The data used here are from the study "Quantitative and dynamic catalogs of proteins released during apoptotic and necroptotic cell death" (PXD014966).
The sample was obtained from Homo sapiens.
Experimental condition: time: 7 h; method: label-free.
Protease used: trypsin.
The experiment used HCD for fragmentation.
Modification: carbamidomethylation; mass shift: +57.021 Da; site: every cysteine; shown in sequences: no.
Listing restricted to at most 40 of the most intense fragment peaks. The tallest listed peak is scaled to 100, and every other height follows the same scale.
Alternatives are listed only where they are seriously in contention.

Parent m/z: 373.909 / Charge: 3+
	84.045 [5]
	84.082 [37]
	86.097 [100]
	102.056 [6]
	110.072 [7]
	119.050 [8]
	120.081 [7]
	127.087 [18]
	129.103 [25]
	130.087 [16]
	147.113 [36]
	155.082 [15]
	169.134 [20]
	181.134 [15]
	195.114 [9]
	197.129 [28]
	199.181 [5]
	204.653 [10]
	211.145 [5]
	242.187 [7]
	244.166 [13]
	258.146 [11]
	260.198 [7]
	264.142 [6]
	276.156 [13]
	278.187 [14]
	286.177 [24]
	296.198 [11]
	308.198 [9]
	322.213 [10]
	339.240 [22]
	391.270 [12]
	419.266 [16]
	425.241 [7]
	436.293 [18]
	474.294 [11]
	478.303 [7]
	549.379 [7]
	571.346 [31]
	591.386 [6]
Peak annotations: 147.113 -> y1, 276.156 -> y2, 474.294 -> y4, 571.346 -> y5, 286.177 -> y5^2+, 242.187 -> b2, 339.240 -> b3, 436.293 -> b4, 549.379 -> b5, 129.103 -> y1-18, 130.087 -> y1-17, 258.146 -> y2-18, 322.213 -> b3-17, 419.266 -> b4-17, 478.303 -> b9-18^2+, 169.134 -> internal PV-28, 195.114 -> internal PP, 197.129 -> internal PV, 211.145 -> internal LP, 296.198 -> internal PVV, 308.198 -> internal LPP, 425.241 -> internal PVVE, 84.045 -> Imm-E-18, 84.082 -> Imm-K-17, 86.097 -> Imm-L/I, 102.056 -> Imm-E
First choice: KLPPLPVVEK
Confidence: firm
Modifications: none; Formula: C54H94N12O13; Bonds covered: 7 of 9; Protein match: Double-stranded RNA-binding protein Staufen homolog 2 (STAU2, Q9NUL3); Position in protein: 274-283; Order taken from the database: K1-L2